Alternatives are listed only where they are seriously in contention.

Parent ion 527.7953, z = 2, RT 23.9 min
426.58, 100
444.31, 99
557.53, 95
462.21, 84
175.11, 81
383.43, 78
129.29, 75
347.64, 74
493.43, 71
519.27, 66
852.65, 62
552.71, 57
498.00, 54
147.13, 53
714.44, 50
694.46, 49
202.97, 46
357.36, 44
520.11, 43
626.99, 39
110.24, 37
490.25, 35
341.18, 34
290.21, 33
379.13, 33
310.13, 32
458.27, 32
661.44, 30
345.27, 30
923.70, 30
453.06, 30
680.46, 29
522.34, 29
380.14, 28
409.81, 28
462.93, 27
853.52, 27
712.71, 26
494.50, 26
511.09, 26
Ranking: {"MASAHLVVAR": 0.99}
Theoretical neutral mass: 1053.5753 Da; Share of listed intensity explained: 39%; Bond coverage: 7 of 9; Protein: UDP-N-acetylglucosamine--N-acetylmuramyl-(pentapeptide) pyrophosphoryl-undecaprenol N-acetylglucosamine transferase (murG, A9VWV3); Position in protein: 261-270
Ions assigned:
- 110.24: Imm-H
- 175.11: y1 or a2
- 202.97: b2
- 290.21: b3
- 345.27: y3
- 383.43: y7(2+)
- 444.31: y4
- 462.21: y9(2+)
- 557.53: y5
- 694.46: y6
- 852.65: y8
- 853.52: y8+i
- 923.70: y9

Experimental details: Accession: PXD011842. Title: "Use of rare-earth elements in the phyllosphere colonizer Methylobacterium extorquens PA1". Material from Methylorubrum extorquens PA1 was analysed. Recorded for this sample: strain: PA1; material: bacterial cells; setting: in planta (Arabidopsis thaliana phyllosphere). Proteins were subjected to digestion with trypsin. Spectra were recorded on Orbitrap Fusion using HCD fragmentation. Low-resolution MS/MS; allow 0.5 m/z on fragment masses.